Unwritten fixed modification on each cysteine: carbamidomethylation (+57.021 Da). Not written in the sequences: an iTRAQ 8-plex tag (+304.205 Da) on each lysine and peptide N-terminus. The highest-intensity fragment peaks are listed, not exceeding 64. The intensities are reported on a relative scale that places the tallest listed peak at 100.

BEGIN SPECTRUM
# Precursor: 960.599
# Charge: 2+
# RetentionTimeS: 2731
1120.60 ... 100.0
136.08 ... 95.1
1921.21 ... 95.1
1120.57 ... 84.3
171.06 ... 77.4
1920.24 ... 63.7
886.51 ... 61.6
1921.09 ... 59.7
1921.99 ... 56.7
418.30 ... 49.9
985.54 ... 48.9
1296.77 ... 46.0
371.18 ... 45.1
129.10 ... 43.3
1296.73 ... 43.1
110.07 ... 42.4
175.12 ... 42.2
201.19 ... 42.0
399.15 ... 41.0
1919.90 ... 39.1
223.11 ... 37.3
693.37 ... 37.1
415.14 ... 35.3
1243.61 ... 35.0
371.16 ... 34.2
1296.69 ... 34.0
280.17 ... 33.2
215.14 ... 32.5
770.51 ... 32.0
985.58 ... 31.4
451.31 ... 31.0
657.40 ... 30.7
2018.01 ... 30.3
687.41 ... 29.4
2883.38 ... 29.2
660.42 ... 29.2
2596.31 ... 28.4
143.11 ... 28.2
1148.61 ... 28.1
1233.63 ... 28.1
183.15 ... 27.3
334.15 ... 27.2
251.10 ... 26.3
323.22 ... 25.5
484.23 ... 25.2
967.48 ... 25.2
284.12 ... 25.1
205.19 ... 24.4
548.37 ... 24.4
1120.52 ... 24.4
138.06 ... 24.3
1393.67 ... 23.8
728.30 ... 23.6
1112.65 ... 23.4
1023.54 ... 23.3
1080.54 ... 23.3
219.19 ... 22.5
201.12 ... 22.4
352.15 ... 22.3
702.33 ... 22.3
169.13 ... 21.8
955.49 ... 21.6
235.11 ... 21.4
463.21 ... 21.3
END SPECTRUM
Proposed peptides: {"LLEVQILEVQK": 0.45}
Precursor neutral mass: 1919.183 Da
Marked peaks: 418.30 is b1, 451.31 is y1, 660.42 is b3

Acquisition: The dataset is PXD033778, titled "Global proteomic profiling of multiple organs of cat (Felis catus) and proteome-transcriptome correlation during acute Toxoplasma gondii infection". The material is from Felis catus. Recorded for this sample: time: 7 days post-infection. Digestion was done with trypsin. Spectra from TripleTOF 5600.